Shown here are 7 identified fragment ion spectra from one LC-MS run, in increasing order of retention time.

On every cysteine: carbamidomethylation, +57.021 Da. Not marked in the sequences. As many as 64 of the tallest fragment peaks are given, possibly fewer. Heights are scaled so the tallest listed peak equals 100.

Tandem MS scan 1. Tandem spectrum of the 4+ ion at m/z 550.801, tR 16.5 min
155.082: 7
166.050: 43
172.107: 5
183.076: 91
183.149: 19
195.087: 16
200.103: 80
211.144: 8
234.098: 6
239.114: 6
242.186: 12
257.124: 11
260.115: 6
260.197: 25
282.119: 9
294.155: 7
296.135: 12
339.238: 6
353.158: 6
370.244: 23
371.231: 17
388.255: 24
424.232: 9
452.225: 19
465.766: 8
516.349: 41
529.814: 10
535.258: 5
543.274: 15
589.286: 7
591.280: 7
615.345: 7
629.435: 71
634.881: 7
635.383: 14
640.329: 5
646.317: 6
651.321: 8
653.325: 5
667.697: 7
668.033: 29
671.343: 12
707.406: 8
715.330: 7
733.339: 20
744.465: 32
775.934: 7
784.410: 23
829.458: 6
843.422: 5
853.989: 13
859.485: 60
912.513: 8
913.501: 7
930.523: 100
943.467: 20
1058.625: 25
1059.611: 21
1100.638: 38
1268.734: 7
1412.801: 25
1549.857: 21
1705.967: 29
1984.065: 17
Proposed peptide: AQGTHGVHGSPLKADDIKQLK 99%
Calculated monoisotopic mass: 2199.1760 Da
Intensity explained: 70%
Matched peaks:
155.082: 7 unknown
166.050: 43 unknown
172.107: 5 a2
183.076: 91 b2-NH3
183.149: 19 int(PL-CO)
195.087: 16 int(HG)
200.103: 80 b2
211.144: 8 int(PL)
234.098: 6 unknown
239.114: 6 b3-H2O
242.186: 12 y2-H2O
257.124: 11 b3
260.115: 6 unknown
260.197: 25 y2
282.119: 9 int(HGS)
294.155: 7 int(HGV)
296.135: 12 int(GTH)
339.238: 6 int(PLK)
353.158: 6 int(GTHG)
370.244: 23 y3-H2O
371.231: 17 y3-NH3
388.255: 24 y3
424.232: 9 b13+++
452.225: 19 unknown
465.766: 8 y8++
516.349: 41 y4
529.814: 10 y9++
535.258: 5 unknown
543.274: 15 unknown
589.286: 7 unknown
591.280: 7 unknown
615.345: 7 unknown
629.435: 71 y5
634.881: 7 y11++
635.383: 14 unknown
640.329: 5 int(PLKADD)
646.317: 6 unknown
651.321: 8 b7
653.325: 5 unknown
667.697: 7 y19+++
668.033: 29 unknown
671.343: 12 unknown
707.406: 8 unknown
715.330: 7 unknown
733.339: 20 unknown
744.465: 32 y6
775.934: 7 unknown
784.410: 23 unknown
829.458: 6 unknown
843.422: 5 unknown
853.989: 13 unknown
859.485: 60 y7
912.513: 8 y8-H2O
913.501: 7 y8-NH3
930.523: 100 y8
943.467: 20 unknown
1058.625: 25 y9
1059.611: 21 unknown
1100.638: 38 unknown
1268.734: 7 unknown
1412.801: 25 y13
1549.857: 21 y14
1705.967: 29 y16
1984.065: 17 y19-NH3

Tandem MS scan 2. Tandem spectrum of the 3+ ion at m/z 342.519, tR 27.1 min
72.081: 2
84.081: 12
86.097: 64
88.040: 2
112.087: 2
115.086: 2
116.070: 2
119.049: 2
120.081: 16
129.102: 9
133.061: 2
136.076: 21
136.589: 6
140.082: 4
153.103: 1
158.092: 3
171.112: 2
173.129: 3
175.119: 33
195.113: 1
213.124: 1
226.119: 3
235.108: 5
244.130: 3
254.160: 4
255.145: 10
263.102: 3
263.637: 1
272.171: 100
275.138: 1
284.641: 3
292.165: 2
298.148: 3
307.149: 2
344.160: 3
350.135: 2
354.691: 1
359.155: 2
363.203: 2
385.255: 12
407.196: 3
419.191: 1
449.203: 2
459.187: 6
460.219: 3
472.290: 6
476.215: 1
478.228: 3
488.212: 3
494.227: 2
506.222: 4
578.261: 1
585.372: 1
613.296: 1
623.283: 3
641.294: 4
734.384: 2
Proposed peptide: YKDFSLPR 98%
Calculated monoisotopic mass: 1024.5342 Da
Intensity explained: 81%
Matched peaks:
72.081: 2 unknown
84.081: 12 imm K-NH3
86.097: 64 imm L/I
88.040: 2 imm D
112.087: 2 imm R-NH3
115.086: 2 unknown
116.070: 2 unknown
119.049: 2 unknown
120.081: 16 imm F
129.102: 9 unknown
133.061: 2 unknown
136.076: 21 imm Y
136.589: 6 y2++
140.082: 4 unknown
153.103: 1 unknown
158.092: 3 y1-NH3
171.112: 2 unknown
173.129: 3 unknown
175.119: 33 y1
195.113: 1 unknown
213.124: 1 unknown
226.119: 3 unknown
235.108: 5 int(FS)
244.130: 3 int(KD)
254.160: 4 y2-H2O
255.145: 10 y2-NH3
263.102: 3 int(DF)
263.637: 1 unknown
272.171: 100 y2
275.138: 1 b2-NH3
284.641: 3 unknown
292.165: 2 b2
298.148: 3 unknown
307.149: 2 unknown
344.160: 3 unknown
350.135: 2 int(DFS)
354.691: 1 unknown
359.155: 2 unknown
363.203: 2 unknown
385.255: 12 y3
407.196: 3 b3
419.191: 1 unknown
449.203: 2 unknown
459.187: 6 unknown
460.219: 3 unknown
472.290: 6 y4
476.215: 1 unknown
478.228: 3 int(KDFS)
488.212: 3 unknown
494.227: 2 unknown
506.222: 4 unknown
578.261: 1 unknown
585.372: 1 unknown
613.296: 1 a5
623.283: 3 b5-H2O
641.294: 4 b5
734.384: 2 y6

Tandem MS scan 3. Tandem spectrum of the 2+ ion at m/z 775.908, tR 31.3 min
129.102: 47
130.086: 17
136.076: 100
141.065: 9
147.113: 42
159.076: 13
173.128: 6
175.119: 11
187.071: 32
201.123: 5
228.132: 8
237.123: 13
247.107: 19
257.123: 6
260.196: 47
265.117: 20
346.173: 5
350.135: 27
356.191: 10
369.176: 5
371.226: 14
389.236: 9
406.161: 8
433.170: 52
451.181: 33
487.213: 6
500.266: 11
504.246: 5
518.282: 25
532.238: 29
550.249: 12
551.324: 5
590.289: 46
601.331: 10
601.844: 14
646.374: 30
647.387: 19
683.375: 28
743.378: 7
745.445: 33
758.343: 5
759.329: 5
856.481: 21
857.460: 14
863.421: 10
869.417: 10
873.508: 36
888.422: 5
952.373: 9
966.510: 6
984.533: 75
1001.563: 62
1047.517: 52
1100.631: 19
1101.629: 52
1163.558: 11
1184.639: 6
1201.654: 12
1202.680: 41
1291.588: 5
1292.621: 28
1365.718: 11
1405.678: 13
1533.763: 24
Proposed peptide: GEYTVQQVKEELK 99%
Calculated monoisotopic mass: 1549.7988 Da
Intensity explained: 64%
Matched peaks:
129.102: 47 y1-H2O
130.086: 17 y1-NH3
136.076: 100 imm Y
141.065: 9 unknown
147.113: 42 y1
159.076: 13 a2
173.128: 6 int(TV-CO)
175.119: 11 unknown
187.071: 32 b2
201.123: 5 int(TV)
228.132: 8 int(VQ)
237.123: 13 int(YT-CO)
247.107: 19 int(YT-H2O)
257.123: 6 int(QQ)
260.196: 47 y2
265.117: 20 int(YT)
346.173: 5 unknown
350.135: 27 b3
356.191: 10 int(VQQ)
369.176: 5 unknown
371.226: 14 y3-H2O
389.236: 9 y3
406.161: 8 unknown
433.170: 52 b4-H2O
451.181: 33 b4
487.213: 6 unknown
500.266: 11 y4-H2O
504.246: 5 unknown
518.282: 25 y4
532.238: 29 b5-H2O
550.249: 12 b5
551.324: 5 unknown
590.289: 46 unknown
601.331: 10 unknown
601.844: 14 unknown
646.374: 30 y5
647.387: 19 unknown
683.375: 28 unknown
743.378: 7 unknown
745.445: 33 y6
758.343: 5 unknown
759.329: 5 unknown
856.481: 21 y7-NH3
857.460: 14 unknown
863.421: 10 unknown
869.417: 10 unknown
873.508: 36 y7
888.422: 5 unknown
952.373: 9 unknown
966.510: 6 unknown
984.533: 75 y8-NH3
1001.563: 62 y8
1047.517: 52 unknown
1100.631: 19 y9
1101.629: 52 unknown
1163.558: 11 unknown
1184.639: 6 y10-NH3
1201.654: 12 unknown
1202.680: 41 unknown
1291.588: 5 unknown
1292.621: 28 unknown
1365.718: 11 unknown
1405.678: 13 unknown
1533.763: 24 unknown

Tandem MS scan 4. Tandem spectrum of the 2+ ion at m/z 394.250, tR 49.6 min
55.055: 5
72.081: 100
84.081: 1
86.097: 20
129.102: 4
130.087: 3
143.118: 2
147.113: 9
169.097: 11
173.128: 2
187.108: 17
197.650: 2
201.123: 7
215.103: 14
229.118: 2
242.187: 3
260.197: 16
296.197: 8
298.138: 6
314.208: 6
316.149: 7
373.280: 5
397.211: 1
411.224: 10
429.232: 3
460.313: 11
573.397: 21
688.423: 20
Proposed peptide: VDLSILK 99%
Calculated monoisotopic mass: 786.4851 Da
Intensity explained: 91%
Matched peaks:
55.055: 5 unknown
72.081: 100 imm V
84.081: 1 imm K-NH3
86.097: 20 imm L/I
129.102: 4 y1-H2O
130.087: 3 y1-NH3
143.118: 2 unknown
147.113: 9 y1
169.097: 11 unknown
173.128: 2 int(LS-CO)
187.108: 17 a2
197.650: 2 unknown
201.123: 7 int(LS)
215.103: 14 b2
229.118: 2 int(DL)
242.187: 3 y2-H2O
260.197: 16 y2
296.197: 8 int(LSI-H2O)
298.138: 6 int(DLS-H2O)
314.208: 6 int(LSI)
316.149: 7 int(DLS)
373.280: 5 y3
397.211: 1 b4-H2O
411.224: 10 unknown
429.232: 3 int(DLSI)
460.313: 11 y4
573.397: 21 y5
688.423: 20 y6

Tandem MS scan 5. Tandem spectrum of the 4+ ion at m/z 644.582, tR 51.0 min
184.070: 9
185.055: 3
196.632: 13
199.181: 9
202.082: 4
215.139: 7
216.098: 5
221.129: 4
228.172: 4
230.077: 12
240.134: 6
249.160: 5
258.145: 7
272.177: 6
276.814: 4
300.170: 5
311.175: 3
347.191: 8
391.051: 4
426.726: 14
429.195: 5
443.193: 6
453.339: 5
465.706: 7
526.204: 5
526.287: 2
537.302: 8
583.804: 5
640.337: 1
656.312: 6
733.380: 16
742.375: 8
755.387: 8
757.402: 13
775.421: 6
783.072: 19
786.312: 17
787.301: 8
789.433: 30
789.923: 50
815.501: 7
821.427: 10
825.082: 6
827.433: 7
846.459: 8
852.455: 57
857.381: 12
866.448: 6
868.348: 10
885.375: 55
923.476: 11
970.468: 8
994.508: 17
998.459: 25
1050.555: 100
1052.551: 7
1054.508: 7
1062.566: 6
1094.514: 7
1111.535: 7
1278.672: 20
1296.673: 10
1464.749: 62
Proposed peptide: NDGNDRNVILWLDHRPLAEAEK 90%
Calculated monoisotopic mass: 2574.2939 Da
Intensity explained: 50%
Matched peaks:
184.070: 9 unknown
185.055: 3 unknown
196.632: 13 unknown
199.181: 9 unknown
202.082: 4 a2
215.139: 7 unknown
216.098: 5 unknown
221.129: 4 unknown
228.172: 4 unknown
230.077: 12 b2
240.134: 6 unknown
249.160: 5 unknown
258.145: 7 y2-H2O
272.177: 6 unknown
276.814: 4 unknown
300.170: 5 int(LW)
311.175: 3 unknown
347.191: 8 y3
391.051: 4 unknown
426.726: 14 unknown
429.195: 5 unknown
443.193: 6 b8++
453.339: 5 unknown
465.706: 7 unknown
526.204: 5 unknown
526.287: 2 unknown
537.302: 8 unknown
583.804: 5 unknown
640.337: 1 unknown
656.312: 6 unknown
733.380: 16 unknown
742.375: 8 unknown
755.387: 8 unknown
757.402: 13 y7
775.421: 6 unknown
783.072: 19 unknown
786.312: 17 b7
787.301: 8 unknown
789.433: 30 y13++
789.923: 50 unknown
815.501: 7 unknown
821.427: 10 unknown
825.082: 6 unknown
827.433: 7 unknown
846.459: 8 unknown
852.455: 57 unknown
857.381: 12 a8
866.448: 6 unknown
868.348: 10 b8-NH3
885.375: 55 b8
923.476: 11 unknown
970.468: 8 a9
994.508: 17 unknown
998.459: 25 b9
1050.555: 100 y9
1052.551: 7 unknown
1054.508: 7 unknown
1062.566: 6 unknown
1094.514: 7 b10-NH3
1111.535: 7 b10
1278.672: 20 y11
1296.673: 10 unknown
1464.749: 62 y12

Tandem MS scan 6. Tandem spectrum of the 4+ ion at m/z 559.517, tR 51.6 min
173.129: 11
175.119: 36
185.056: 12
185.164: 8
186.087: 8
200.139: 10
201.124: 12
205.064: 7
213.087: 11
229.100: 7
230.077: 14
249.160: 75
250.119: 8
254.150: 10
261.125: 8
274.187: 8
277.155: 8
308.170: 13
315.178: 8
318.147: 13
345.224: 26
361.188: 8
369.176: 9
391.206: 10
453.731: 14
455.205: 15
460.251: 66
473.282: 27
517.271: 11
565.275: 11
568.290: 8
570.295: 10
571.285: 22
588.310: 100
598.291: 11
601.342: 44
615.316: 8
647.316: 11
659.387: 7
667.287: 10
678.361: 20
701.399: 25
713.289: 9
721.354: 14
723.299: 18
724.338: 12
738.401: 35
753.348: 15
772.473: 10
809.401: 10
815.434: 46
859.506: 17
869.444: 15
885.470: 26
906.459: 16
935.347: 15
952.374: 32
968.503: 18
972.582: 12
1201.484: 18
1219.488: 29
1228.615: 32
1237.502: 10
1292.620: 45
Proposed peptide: YLM(+15.99)GLHPDPYM(+15.99)FHQANLR 90%
Calculated monoisotopic mass: 2234.0401 Da
Intensity explained: 31%
Matched peaks:
173.129: 11 unknown
175.119: 36 y1
185.056: 12 unknown
185.164: 8 unknown
186.087: 8 unknown
200.139: 10 unknown
201.124: 12 unknown
205.064: 7 unknown
213.087: 11 unknown
229.100: 7 unknown
230.077: 14 unknown
249.160: 75 a2
250.119: 8 unknown
254.150: 10 unknown
261.125: 8 unknown
274.187: 8 unknown
277.155: 8 b2
308.170: 13 int(GLH)
315.178: 8 unknown
318.147: 13 int(LM(+15.99)G)
345.224: 26 unknown
361.188: 8 y6-NH3++
369.176: 9 unknown
391.206: 10 unknown
453.731: 14 unknown
455.205: 15 int(M(+15.99)GLH)
460.251: 66 unknown
473.282: 27 y4
517.271: 11 unknown
565.275: 11 unknown
568.290: 8 unknown
570.295: 10 unknown
571.285: 22 unknown
588.310: 100 unknown
598.291: 11 y9++
601.342: 44 y5
615.316: 8 unknown
647.316: 11 unknown
659.387: 7 unknown
667.287: 10 unknown
678.361: 20 unknown
701.399: 25 unknown
713.289: 9 unknown
721.354: 14 unknown
723.299: 18 unknown
724.338: 12 unknown
738.401: 35 y6
753.348: 15 unknown
772.473: 10 unknown
809.401: 10 unknown
815.434: 46 unknown
859.506: 17 unknown
869.444: 15 unknown
885.470: 26 y7
906.459: 16 unknown
935.347: 15 unknown
952.374: 32 unknown
968.503: 18 y8-CH4SO
972.582: 12 unknown
1201.484: 18 unknown
1219.488: 29 unknown
1228.615: 32 unknown
1237.502: 10 unknown
1292.620: 45 y10

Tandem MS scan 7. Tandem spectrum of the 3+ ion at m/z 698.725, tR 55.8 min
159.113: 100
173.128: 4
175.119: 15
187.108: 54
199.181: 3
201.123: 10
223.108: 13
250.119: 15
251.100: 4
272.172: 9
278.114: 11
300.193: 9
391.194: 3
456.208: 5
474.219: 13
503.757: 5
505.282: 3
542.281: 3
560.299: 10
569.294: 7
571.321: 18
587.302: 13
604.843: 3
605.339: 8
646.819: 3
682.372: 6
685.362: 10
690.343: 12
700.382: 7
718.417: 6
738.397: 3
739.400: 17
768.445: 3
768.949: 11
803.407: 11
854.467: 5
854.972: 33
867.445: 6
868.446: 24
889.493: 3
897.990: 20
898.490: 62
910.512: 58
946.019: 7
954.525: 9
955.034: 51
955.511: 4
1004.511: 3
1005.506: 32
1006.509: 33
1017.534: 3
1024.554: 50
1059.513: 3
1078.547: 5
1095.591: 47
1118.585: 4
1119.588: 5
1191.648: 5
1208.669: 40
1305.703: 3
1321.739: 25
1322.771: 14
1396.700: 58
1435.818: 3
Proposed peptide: SVLSGDTLILANPKNPAVER 99%
Calculated monoisotopic mass: 2093.1481 Da
Intensity explained: 48%
Matched peaks:
159.113: 100 a2
173.128: 4 int(LS-CO)
175.119: 15 y1
187.108: 54 b2
199.181: 3 unknown
201.123: 10 int(LS)
223.108: 13 unknown
250.119: 15 unknown
251.100: 4 unknown
272.172: 9 unknown
278.114: 11 unknown
300.193: 9 b3
391.194: 3 unknown
456.208: 5 unknown
474.219: 13 unknown
503.757: 5 unknown
505.282: 3 unknown
542.281: 3 unknown
560.299: 10 unknown
569.294: 7 unknown
571.321: 18 y5
587.302: 13 unknown
604.843: 3 y11++
605.339: 8 unknown
646.819: 3 unknown
682.372: 6 unknown
685.362: 10 y6
690.343: 12 unknown
700.382: 7 unknown
718.417: 6 unknown
738.397: 3 unknown
739.400: 17 unknown
768.445: 3 y14++
768.949: 11 unknown
803.407: 11 unknown
854.467: 5 y16++
854.972: 33 unknown
867.445: 6 unknown
868.446: 24 unknown
889.493: 3 unknown
897.990: 20 y17++
898.490: 62 unknown
910.512: 58 y8
946.019: 7 y18-NH3++
954.525: 9 y18++
955.034: 51 unknown
955.511: 4 unknown
1004.511: 3 unknown
1005.506: 32 unknown
1006.509: 33 unknown
1017.534: 3 unknown
1024.554: 50 y9
1059.513: 3 unknown
1078.547: 5 y10-NH3
1095.591: 47 y10
1118.585: 4 unknown
1119.588: 5 unknown
1191.648: 5 y11-NH3
1208.669: 40 y11
1305.703: 3 unknown
1321.739: 25 y12
1322.771: 14 unknown
1396.700: 58 unknown
1435.818: 3 unknown

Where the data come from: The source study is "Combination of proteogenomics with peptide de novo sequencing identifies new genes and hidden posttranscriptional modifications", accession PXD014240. Sampled organism(s): Sordaria macrospora. Experimental condition: strain: R19027 (wild type); genotype: wild type; genome: PRJNA391581; material: mycelium; time: 7 days; medium: BMM liquid medium; method: trypsin digestion, pH 8. Protein digestion was performed with trypsin.